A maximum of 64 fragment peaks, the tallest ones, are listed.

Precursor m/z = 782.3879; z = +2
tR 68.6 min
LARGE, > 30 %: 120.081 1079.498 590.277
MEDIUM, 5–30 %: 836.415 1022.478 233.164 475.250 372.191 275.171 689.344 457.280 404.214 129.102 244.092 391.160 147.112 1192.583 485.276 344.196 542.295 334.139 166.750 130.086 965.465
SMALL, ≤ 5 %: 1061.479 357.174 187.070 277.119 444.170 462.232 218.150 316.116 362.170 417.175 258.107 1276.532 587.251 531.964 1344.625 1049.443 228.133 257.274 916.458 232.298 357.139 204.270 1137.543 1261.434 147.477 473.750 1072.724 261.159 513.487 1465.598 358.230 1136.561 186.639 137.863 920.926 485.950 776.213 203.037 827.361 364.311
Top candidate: [-17.0265]-QLFIGGEFVDAEGAK 99%
Molecular formula: C72H106N16O23
Error: -0.3 ppm
Order not shown by the fragments: Q1-F3
Ion assignments: 147.112 [y(1)], 218.150 [y(2)], 275.171 [y(3)], 404.214 [y(4)], 475.250 [y(5)], 590.277 [y(6)], 689.344 [y(7)], 836.415 [y(8)], 965.465 [y(9)], 1022.478 [y(10)], 1079.498 [y(11)], 1192.583 [y(12)], 372.191 [b(3)], 485.276 [b(4)], 542.295 [b(5)], 129.102 [y(1)-H2O], 130.086 [y(1)-NH3], 1061.479 [y(11)-H2O], 344.196 [a(3)], 457.280 [a(4)], 187.070 [int GE], 228.133 [int IGG], 233.164 [int LF-CO], 244.092 [int GGE], 258.107 [int AEG], 261.159 [int LF], 277.119 [int EF], 316.116 [int DAE], 334.139 [int GEF], 357.174 [int IGGE], 362.170 [int FVD], 391.160 [int GGEF], 120.081 [F immonium]

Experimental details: Sampled organism(s): Homo sapiens. MS2 fragmentation method: HCD.